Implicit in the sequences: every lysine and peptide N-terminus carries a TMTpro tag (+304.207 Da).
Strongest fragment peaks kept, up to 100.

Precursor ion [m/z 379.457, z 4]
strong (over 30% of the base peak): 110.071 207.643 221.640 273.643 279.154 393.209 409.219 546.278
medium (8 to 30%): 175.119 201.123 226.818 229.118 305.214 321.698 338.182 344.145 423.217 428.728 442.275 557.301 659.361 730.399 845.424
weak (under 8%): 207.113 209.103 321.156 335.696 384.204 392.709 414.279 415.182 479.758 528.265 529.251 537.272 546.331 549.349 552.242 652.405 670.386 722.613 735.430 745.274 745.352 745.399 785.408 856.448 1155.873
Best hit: HDLDALHAYR
Chance of being right: 0.99
Mods: only the fixed ones; Formula: C61[13C]7H104N18[15N]2O19; Theoretical neutral mass: 1513.7962 Da; Matched intensity: 84%; Bond coverage: 9 of 9; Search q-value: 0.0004; Precursor neutral mass: 1513.799 Da; Order taken from the database: none
Marked peaks:
| m/z | ion |
|---|---|
| 393.209 | b4(2+) |
| 409.219 | y3 |
| 110.071 | Imm-H |
| 546.278 | y4 |
| 279.154 | b2(2+) |
| 221.640 | b1(2+) |
| 273.643 | y4(2+) |
| 428.728 | b5(2+) |
| 305.214 | whole tag |
| 338.182 | y2 |
| 201.123 | internal DL-CO |
| 845.424 | y7 |
| 175.119 | y1 |
| 557.301 | b2 |
| 730.399 | y6 |
| 229.118 | internal DL |
| 344.145 | internal DLD |
| 659.361 | y5 |
| 442.275 | b1 |
| 423.217 | y7(2+) |
| 384.204 | b4-H2O(2+) |
| 209.103 | internal HA |
| 335.696 | b3(2+) |
| 321.156 | y2-NH3 |
| 529.251 | y4-NH3 |
| 785.408 | b4 |
| 414.279 | a1 |
| 415.182 | internal DLDA |
| 856.448 | b5 |
| 537.272 | y9(2+) |
| 479.758 | y8(2+) |
| 670.386 | b3 |
| 528.265 | y9-H2O(2+) |

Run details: The protein sample was treated with trypsin for digestion. Instrument = Orbitrap Fusion Lumos.